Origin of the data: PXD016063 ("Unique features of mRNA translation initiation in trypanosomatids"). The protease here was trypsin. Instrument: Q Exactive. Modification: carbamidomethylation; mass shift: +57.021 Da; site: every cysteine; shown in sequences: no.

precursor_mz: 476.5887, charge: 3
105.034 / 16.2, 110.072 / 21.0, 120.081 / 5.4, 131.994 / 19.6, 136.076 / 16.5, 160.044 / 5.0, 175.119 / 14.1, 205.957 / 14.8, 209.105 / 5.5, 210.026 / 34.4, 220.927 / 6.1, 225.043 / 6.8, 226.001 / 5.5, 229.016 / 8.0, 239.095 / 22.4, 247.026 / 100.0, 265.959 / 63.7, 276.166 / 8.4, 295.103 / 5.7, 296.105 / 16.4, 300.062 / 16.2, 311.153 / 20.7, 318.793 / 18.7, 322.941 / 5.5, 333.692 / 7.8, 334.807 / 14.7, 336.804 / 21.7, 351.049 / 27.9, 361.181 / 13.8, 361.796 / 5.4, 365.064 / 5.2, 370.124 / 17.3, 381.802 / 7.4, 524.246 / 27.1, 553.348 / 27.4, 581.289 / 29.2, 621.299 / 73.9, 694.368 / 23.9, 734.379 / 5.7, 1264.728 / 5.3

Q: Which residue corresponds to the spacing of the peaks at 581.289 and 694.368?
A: Gap: 113.079 | Match: leucine or isoleucine (L/I) | Residue mass: 113.084

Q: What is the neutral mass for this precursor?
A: 1426.744 Da, calculated as (m/z − 1.00728) × 3.

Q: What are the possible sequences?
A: IMQHALIPYGER [secure, 99%]

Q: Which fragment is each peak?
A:
110.07 Imm-H
136.08 Imm-Y
175.12 y1
311.15 y5(2+)
361.18 y3
524.25 y4
581.29 b5
621.30 y5
694.37 b6
734.38 y6

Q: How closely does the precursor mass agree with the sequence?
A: Calc. m/z 476.5870, error +3.6 ppm.

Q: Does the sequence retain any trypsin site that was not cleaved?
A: The peptide contains none.

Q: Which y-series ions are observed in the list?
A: y1, y3, y4, y5 and y6.